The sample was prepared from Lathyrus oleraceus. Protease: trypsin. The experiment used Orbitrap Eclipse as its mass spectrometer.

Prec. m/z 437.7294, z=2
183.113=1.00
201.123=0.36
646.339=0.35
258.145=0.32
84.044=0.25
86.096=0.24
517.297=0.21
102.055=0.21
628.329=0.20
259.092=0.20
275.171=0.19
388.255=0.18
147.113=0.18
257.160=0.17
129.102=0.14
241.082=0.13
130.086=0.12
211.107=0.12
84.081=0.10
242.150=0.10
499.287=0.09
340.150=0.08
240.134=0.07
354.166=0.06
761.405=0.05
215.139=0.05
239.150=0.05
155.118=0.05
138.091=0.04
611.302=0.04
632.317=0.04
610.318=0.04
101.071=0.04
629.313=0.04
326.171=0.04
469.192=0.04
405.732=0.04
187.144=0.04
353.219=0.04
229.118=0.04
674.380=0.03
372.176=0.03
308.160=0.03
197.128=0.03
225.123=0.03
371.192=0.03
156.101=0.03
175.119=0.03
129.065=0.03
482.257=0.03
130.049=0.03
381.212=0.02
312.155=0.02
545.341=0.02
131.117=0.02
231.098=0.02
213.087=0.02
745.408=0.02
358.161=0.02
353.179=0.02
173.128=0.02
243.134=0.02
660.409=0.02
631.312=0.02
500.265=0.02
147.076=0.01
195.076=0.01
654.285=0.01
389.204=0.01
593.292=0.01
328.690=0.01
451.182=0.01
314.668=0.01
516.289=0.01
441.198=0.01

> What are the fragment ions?
  147.113 y1
  275.171 y2
  388.255 y3
  517.297 y4
  646.339 y5
  745.408 y6
  229.118 b2
  358.161 b3
  129.102 y1-H2O
  130.086 y1-NH3
  257.160 y2-H2O
  258.145 y2-NH3
  499.287 y4-H2O
  628.329 y5-H2O
  629.313 y5-NH3
  314.668 y5-H2O²⁺
  211.107 b2-H2O
  340.150 b3-H2O
  469.192 b4-H2O
  102.055 a1
  201.123 a2
  215.139 EI-CO internal
  225.123 EI-H2O internal
  231.098 EE-CO internal
  241.082 EE-H2O internal
  242.150 IQ internal
  243.134 EI internal
  259.092 EE internal
  353.179 EIQ-H2O internal
  354.166 EEI-H2O internal
  371.192 EIQ internal
  372.176 EEI internal
  84.044 imm(E-H2O)
  84.081 imm(K-NH3)
  86.096 imm(L/I)
  101.071 imm(Q)

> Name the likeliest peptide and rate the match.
{"EVEEIQK": "99%"}

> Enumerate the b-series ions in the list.
b2 and b3.